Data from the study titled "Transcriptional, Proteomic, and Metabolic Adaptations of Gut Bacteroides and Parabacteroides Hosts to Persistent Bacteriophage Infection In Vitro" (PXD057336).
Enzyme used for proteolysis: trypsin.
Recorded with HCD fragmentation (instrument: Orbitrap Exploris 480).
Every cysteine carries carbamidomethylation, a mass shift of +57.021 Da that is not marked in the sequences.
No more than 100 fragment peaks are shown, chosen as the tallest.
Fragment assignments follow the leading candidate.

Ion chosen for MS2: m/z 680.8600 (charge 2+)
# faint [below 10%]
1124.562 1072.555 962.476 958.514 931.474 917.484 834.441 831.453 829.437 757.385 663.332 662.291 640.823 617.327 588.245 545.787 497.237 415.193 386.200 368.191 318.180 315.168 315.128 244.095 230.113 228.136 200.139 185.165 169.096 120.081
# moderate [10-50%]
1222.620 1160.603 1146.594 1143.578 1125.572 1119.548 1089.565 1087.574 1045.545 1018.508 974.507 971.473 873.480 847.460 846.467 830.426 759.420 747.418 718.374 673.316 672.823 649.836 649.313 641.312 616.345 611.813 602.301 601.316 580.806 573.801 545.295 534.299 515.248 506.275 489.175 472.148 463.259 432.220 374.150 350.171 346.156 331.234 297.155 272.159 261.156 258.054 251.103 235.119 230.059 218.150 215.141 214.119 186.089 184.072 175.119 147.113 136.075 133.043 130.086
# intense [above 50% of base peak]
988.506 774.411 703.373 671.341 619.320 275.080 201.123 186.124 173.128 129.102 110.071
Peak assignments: {"147.113": "y1 +K", "261.156": "y2 +N", "619.320": "y5 +PNF", "747.418": "y6 +K", "1089.565": "y9 +NEV", "545.295": "y9²⁺", "1160.603": "y10 +A", "580.806": "y10²⁺", "201.123": "b2 +SI", "272.159": "b3 +A", "386.200": "b4 +N", "515.248": "b5 +E", "129.102": "y1-H2O", "130.086": "y1-NH3", "602.301": "y5-NH3", "1072.555": "y9-NH3", "1143.578": "y10-NH3", "368.191": "b4-H2O", "497.237": "b5-H2O", "173.128": "a2", "315.128": "internal-ANE", "120.081": "Imm-F"}
Top hit: SIANEVKPNFNK (probable)
Mods: none
Explained intensity: 27%
Residues the ladder does not order: S1-I2, P8-F10
Another precursor seems to contribute: CNVDVAGTINNGK (2+), giving b2 275.080, b3 374.150, y4 432.220, b4 489.175, b5 588.245, y7 703.373, y8 774.411, y9 873.480, y10 988.506, y11 1087.574